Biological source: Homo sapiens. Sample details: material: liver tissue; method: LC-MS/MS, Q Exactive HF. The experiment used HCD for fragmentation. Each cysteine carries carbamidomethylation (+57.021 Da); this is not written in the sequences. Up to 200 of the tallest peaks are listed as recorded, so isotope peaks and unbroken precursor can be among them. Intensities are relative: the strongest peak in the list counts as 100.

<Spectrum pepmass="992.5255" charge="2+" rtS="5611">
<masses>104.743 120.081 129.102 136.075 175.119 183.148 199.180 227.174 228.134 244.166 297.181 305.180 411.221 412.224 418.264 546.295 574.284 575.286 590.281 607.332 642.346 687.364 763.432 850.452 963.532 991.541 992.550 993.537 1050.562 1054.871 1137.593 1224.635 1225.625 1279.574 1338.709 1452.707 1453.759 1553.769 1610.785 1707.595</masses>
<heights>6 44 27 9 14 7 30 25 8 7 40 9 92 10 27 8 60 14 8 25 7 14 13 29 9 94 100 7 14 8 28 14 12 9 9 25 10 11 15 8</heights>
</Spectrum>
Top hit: ILFGTNNSSSISGVWVFR
ID confidence: highly likely
Mods: none | Chemical formula: C91H138N24O26 | Theoretical neutral mass: 1983.0214 Da | Precursor error: +7.6 ppm | Matched intensity: 33% | Protein match: Elongation factor 1-gamma (EEF1G, P26641) | Residues: 361-378 | Protein's organism: Homo sapiens | Neutral mass: 1983.036 Da | Order not fixed by the main ion series: G13-V14, W15-F17
Peak assignments: 175.119 y1 | 607.332 y4 | 763.432 y6 | 850.452 y7 | 963.532 y8 | 1050.562 y9 | 1137.593 y10 | 1224.635 y11 | 1452.707 y13 | 1553.769 y14 | 1610.785 y15 | 227.174 b2 | 199.180 a2 | 120.081 immonium F